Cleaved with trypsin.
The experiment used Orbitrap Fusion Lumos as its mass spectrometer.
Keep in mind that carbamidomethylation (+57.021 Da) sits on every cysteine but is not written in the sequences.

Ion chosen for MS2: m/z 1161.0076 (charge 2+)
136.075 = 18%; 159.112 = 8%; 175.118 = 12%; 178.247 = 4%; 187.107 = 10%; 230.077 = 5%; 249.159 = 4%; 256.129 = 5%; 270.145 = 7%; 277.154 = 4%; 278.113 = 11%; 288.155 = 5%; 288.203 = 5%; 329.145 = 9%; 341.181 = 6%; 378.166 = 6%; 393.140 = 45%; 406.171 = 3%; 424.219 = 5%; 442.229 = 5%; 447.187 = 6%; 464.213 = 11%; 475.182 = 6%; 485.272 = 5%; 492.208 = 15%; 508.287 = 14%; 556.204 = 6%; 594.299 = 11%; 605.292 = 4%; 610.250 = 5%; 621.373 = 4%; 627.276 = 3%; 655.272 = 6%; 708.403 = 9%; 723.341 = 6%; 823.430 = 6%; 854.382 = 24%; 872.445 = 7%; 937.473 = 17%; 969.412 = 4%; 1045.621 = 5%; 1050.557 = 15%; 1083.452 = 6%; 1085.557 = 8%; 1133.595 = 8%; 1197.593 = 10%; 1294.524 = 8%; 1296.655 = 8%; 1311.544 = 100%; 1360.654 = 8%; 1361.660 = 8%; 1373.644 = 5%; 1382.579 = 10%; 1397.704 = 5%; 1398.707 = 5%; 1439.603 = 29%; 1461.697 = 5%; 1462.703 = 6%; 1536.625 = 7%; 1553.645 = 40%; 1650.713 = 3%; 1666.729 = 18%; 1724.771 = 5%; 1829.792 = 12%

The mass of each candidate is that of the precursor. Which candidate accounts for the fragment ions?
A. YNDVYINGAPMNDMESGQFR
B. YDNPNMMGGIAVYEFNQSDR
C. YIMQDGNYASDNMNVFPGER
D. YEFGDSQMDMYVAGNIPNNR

A, YNDVYINGAPMNDMESGQFR. How many b and y ions match? 16 for A, 2 for B, 3 for C and 1 for D.

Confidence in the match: high, 90%
Peak labels: 136.075 Y immonium, 175.118 y1, 230.077 internal-ND, 249.159 internal-YI-CO, 277.154 internal-YI, 278.113 b2, 329.145 internal-NDV, 378.166 internal-DVY, 393.140 b3, 464.213 a4, 475.182 b4-NH3, 492.208 b4, 594.299 y5, 627.276 a5, 655.272 b5, 723.341 y6, 854.382 y7, 969.412 y8, 1083.452 y9, 1294.524 y11-NH3, 1311.544 y11, 1382.579 y12, 1439.603 y13, 1536.625 y14-NH3, 1553.645 y14, 1666.729 y15, 1829.792 y16